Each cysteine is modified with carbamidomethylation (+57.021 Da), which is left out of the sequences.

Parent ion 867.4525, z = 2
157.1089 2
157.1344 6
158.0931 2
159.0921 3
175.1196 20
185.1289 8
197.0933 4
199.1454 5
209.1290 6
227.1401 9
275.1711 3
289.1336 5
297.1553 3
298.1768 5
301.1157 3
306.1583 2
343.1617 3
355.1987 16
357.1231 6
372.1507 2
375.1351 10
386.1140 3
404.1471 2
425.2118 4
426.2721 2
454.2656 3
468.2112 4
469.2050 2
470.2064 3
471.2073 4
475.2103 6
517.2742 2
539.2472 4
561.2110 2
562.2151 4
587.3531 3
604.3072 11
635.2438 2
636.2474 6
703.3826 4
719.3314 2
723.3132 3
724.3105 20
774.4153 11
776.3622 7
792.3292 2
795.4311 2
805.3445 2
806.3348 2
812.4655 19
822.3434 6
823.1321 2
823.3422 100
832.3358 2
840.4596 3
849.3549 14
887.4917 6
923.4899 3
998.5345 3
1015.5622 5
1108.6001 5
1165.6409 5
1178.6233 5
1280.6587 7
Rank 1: ALADNAYQIAVSNQQK
Reliability: 90%
Alternatives: nothing close
Chemical formula: C74H120N22O26
Monoisotopic mass: 1732.8744 Da
Neutral mass: 1732.890 Da
Order not shown by the fragments: A1-L2, A3-A6, N13-Q14, Q15-K16
Interpreted peaks: 157.13 [a2+]; 185.13 [b2+]; 275.17 [y2+]; 468.21 [b5-NH3+]; 517.27 [y4+]; 539.25 [b6-NH3+]; 604.31 [y5+]; 703.38 [y6+]; 719.33 [b7+]; 774.42 [y7+]; 887.49 [y8+]; 998.53 [y9-NH3+]; 1015.56 [y9+]; 1178.62 [y10+]

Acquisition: The sample comes from Bombyx mori. Digestion protease: trypsin. Instrument used: Orbitrap Exploris 480. Fragmentation used: HCD.